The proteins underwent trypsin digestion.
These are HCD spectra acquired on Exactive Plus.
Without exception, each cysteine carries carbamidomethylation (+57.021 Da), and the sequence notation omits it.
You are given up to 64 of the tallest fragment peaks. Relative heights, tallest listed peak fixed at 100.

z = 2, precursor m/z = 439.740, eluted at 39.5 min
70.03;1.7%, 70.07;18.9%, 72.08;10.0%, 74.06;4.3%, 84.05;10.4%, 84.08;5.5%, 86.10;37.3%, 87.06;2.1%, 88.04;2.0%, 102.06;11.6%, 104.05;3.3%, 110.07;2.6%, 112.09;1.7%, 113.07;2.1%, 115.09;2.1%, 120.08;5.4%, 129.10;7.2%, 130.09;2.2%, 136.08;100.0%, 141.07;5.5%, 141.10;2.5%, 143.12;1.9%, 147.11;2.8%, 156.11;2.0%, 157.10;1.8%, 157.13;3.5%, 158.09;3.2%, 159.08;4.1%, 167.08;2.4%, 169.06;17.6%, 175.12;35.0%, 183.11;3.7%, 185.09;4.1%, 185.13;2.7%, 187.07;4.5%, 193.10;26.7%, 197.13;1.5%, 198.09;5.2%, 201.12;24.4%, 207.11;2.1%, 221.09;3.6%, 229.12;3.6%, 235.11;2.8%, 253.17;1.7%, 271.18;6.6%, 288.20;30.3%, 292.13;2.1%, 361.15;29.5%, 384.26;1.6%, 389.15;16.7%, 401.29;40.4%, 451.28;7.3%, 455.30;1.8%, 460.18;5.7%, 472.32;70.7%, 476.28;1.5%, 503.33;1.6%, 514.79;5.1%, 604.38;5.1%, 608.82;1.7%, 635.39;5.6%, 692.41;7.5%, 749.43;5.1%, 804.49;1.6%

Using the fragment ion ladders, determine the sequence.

The precursor is at m/z 439.740, its charge is 2+, and its neutral mass is 877.465 Da.

Beginning at water plus a proton (19.018), read the y ions from the C-terminus:
y1 175.12: +156.10 = R
y2 288.20: +113.08 = L/I
y3 401.29: +113.09 = L/I
y4 472.32: +71.03 = A
y5 635.39: +163.07 = Y
y6 692.41: +57.02 = G
y7 749.43: +57.02 = G
Step from the final y ion to the whole peptide (MH+): 129.04 = E

The matching peptide is EGGYALLR; 877.466 Da is its calculated mass. The mass differences alone cannot distinguish L from I.

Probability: 0.99
Assigned peaks: Imm-E-H2O (84.05), Imm-L/I (86.10), a1 (102.06), Imm-R-NH3 (112.09), Imm-Y (136.08), internal AL-CO (157.13), y1-NH3 (158.09), a2 (159.08), b2-H2O (169.06), y1 (175.12), internal AL (185.13), b2 (187.07), internal GY-CO (193.10), internal YA-CO (207.11), internal GY (221.09), internal YA (235.11), y2-NH3 (271.18), y2 (288.20), internal GYA (292.13), y3-NH3 (384.26), b4-H2O (389.15), y3 (401.29), y4-NH3 (455.30), b5-H2O (460.18), y4 (472.32), y5 (635.39), y6 (692.41), y7 (749.43)